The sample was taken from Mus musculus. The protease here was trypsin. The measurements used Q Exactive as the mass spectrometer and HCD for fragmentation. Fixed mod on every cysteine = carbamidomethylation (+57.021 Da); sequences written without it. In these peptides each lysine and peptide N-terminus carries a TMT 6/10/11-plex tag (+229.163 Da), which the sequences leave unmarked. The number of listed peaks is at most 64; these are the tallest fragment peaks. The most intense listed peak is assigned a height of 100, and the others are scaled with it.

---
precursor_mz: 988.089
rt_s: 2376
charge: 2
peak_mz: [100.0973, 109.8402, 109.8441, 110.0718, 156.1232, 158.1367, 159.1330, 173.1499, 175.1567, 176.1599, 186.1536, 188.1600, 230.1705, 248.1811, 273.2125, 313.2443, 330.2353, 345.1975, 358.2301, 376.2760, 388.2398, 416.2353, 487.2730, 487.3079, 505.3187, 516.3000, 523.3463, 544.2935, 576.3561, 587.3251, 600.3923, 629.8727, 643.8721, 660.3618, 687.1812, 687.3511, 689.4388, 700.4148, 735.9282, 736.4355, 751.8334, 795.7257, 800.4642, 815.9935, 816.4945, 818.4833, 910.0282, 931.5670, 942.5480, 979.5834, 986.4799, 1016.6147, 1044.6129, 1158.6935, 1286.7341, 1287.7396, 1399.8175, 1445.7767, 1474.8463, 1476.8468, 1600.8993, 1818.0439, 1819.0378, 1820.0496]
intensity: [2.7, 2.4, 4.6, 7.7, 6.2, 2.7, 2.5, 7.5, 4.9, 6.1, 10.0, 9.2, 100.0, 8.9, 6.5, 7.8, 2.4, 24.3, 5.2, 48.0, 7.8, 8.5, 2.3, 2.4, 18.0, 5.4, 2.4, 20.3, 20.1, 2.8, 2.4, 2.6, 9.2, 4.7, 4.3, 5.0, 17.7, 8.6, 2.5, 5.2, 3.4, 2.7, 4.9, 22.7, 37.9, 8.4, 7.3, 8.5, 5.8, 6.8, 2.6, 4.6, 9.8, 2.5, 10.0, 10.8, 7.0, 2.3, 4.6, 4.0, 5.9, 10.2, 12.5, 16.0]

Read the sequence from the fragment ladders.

Precursor m/z 988.089 at 2+ works out to 1974.163 Da neutral mass.

y ions in order from the C-terminus, measured from water plus a proton (19.018):
y1 376.2760: +357.2582 = K(+229.16)
y2 505.3187: +129.0427 = E
y3 576.3561: +71.0374 = A
y4 689.4388: +113.0827 = L/I
y5 818.4833: +129.0445 = E
y6 931.5670: +113.0837 = L/I
Spacing between the final y ion and MH+: 1043.60 = a gap (residues unknown)

Starting from a proton (1.007), the b series reads from the N-terminus:
b1 345.1975: +344.1902 = D with the terminal +229.16
b2 416.2353: +71.0378 = A
b3 544.2935: +128.0582 = Q
b4 687.3511: +143.0576 = E(+14.02)
b5 1044.6129: +357.2618 = K(+229.16)
b7 1286.7341: +242.1212 = tentatively E + L/I, or N + Q, order unknown
b8 1399.8175: +113.0834 = L/I
Interval from the last b ion to the full peptide (MH+ less H2O): 557.34 = a gap (residues unknown)

The peptide comes out as DAQE[+14.0157]KLELAEK, calculated mass 1974.161 Da. Note that the steps do not separate L from I.

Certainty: 90%
Ion assignments: 230.1705 is whole tag, 345.1975 is b1, 376.2760 is y1, 388.2398 is a2, 416.2353 is b2, 487.3079 is y2-H2O, 505.3187 is y2, 516.3000 is a3, 544.2935 is b3, 576.3561 is y3, 600.3923 is int(KLE), 643.8721 is b7²⁺, 687.3511 is b4, 689.4388 is y4, 700.4148 is b8²⁺, 735.9282 is b9²⁺, 815.9935 is y10²⁺, 816.4945 is y10²⁺ 13C, 818.4833 is y5, 931.5670 is y6, 979.5834 is prec-NH3²⁺, 1016.6147 is a5, 1044.6129 is b5, 1286.7341 is b7, 1287.7396 is b7 13C, 1399.8175 is b8